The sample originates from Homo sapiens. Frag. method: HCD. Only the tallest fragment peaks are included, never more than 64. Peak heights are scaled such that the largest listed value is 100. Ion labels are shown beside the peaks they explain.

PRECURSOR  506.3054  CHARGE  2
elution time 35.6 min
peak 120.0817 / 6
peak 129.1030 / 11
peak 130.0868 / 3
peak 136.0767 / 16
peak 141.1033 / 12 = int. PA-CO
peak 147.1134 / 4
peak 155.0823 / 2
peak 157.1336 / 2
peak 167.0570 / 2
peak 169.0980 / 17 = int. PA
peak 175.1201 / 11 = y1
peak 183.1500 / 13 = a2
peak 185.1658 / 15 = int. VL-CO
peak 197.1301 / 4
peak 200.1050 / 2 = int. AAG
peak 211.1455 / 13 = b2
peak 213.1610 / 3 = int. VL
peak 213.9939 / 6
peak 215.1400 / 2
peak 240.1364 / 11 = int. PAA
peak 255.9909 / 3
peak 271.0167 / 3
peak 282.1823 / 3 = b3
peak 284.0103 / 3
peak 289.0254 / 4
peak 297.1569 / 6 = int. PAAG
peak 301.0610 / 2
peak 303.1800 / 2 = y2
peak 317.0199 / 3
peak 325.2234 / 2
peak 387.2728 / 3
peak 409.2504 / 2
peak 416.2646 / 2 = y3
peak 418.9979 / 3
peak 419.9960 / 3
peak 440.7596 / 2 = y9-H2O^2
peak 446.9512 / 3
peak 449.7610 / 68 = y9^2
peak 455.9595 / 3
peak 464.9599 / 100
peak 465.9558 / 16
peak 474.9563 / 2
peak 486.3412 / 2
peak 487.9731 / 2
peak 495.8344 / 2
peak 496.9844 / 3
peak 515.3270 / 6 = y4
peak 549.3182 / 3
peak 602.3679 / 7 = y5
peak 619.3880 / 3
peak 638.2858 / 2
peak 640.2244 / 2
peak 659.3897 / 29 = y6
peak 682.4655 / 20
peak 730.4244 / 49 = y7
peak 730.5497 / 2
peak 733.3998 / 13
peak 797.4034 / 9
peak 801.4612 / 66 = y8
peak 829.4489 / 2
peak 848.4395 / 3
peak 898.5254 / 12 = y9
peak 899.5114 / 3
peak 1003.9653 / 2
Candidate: LPAAGSVLQR
Estimated confidence: confident, 99%
PTMs: none | Formula: C44H78N14O13 | Mass error: +8.9 ppm | Intensity explained: 55% | Precursor neutral mass: 1010.596 Da